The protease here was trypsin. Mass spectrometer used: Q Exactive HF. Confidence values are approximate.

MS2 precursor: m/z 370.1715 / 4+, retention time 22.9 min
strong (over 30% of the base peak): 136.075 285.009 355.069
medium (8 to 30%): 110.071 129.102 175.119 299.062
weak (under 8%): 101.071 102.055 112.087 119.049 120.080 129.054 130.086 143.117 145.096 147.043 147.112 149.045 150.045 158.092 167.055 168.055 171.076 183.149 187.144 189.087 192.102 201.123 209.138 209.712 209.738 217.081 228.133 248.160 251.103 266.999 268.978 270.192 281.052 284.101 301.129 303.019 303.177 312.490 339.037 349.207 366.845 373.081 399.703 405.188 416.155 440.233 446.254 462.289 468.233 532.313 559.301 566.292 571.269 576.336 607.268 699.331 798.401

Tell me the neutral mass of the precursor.
Computed: 1476.657 Da. Method: (m/z − 1.00728) × 4.

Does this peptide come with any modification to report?
No modification to report.

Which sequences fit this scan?
YTDYHVQMHQR [almost certain]

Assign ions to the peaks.
ion	m/z
imm. Q	101.071
imm. H	110.071
imm. R-NH3	112.087
imm. Y	136.075
y1-NH3+	158.092
y1+	175.119
y2+	303.177
y7+++	312.490
y8+++	366.845
y6++	399.703
y9+++	405.188
int. DYH	416.155
y3+	440.233
y7++	468.233
y4+	571.269
y9++	607.268
y5+	699.331
y6+	798.401

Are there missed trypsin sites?
Zero.